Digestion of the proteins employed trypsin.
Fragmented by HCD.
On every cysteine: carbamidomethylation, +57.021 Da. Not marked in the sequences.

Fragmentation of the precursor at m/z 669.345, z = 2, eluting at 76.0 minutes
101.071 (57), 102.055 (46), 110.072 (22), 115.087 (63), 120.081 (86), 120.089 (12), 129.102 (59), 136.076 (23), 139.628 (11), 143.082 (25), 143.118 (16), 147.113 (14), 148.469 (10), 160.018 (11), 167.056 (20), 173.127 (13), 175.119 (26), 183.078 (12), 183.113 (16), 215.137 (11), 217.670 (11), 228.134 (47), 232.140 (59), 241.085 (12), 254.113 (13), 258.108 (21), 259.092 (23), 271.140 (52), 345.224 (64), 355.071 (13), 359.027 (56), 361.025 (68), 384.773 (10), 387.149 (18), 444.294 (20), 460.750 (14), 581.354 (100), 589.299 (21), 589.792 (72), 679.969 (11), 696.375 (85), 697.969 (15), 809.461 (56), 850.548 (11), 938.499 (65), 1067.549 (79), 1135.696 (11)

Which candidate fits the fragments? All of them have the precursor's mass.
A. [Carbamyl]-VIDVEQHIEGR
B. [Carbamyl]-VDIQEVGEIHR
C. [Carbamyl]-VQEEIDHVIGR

Chosen: C ([Carbamyl]-VQEEIDHVIGR). For the b and y ions, the match counts are 3 for A, 3 for B and 11 for C.

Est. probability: 0.99
Fragment assignments:
| m/z | ion |
|---|---|
| 101.07 | imm(Q) |
| 102.06 | imm(E) |
| 110.07 | imm(H) |
| 115.09 | a_1 |
| 143.08 | b_1 |
| 175.12 | y_1 |
| 232.14 | y_2 |
| 254.11 | b_2-NH3 |
| 258.11 | int QE |
| 259.09 | int EE |
| 271.14 | b_2 |
| 345.22 | y_3 |
| 387.15 | int QEE |
| 444.29 | y_4 |
| 460.75 | y_8-H2O^2 |
| 581.35 | y_5 |
| 589.30 | y_10-H2O^2 |
| 589.79 | y_10-NH3^2 |
| 696.38 | y_6 |
| 809.46 | y_7 |
| 938.50 | y_8 |
| 1067.55 | y_9 |